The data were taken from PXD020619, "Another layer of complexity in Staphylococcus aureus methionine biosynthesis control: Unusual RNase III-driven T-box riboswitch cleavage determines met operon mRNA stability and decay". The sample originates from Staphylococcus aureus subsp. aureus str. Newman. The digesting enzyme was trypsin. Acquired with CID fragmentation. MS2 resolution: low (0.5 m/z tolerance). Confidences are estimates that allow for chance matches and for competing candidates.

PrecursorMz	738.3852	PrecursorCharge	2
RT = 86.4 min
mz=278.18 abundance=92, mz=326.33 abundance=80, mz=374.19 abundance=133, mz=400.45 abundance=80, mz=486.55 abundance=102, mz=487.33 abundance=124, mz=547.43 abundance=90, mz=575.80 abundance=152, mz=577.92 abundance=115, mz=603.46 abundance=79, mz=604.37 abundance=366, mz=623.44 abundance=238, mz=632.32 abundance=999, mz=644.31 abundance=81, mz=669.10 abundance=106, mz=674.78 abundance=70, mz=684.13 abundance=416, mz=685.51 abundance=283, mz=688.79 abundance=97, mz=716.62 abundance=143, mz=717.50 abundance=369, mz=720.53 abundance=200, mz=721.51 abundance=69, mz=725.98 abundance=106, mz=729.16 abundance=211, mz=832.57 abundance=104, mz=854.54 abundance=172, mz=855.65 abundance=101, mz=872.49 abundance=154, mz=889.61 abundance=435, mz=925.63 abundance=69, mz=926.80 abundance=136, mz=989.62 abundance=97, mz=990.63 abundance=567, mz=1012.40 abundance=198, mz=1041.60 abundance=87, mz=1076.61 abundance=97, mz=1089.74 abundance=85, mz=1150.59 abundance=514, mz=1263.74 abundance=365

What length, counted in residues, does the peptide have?
Residues: 14.

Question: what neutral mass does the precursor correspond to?
1474.756 Da, from (m/z − 1.00728) × 2.

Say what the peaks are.
b3 = 326.33 | y4 = 400.45 | y5 = 547.43 | y11 2+ = 575.80 | y6 = 604.37 | y12-H2O 2+ = 623.44 | y12 2+ = 632.32 | y7 = 717.50 | y8 = 832.57 | b8-H2O = 854.54 | b8-H2O isotope = 855.65 | b8 or y9-NH3 = 872.49 | y9 = 889.61 | y10 = 990.63 | b10 = 1076.61 | y11 = 1150.59 | y12 = 1263.74

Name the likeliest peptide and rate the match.
VILC[+57.0215]TGDIGFSASK[+8.0142]
Assignment confidence: 0.99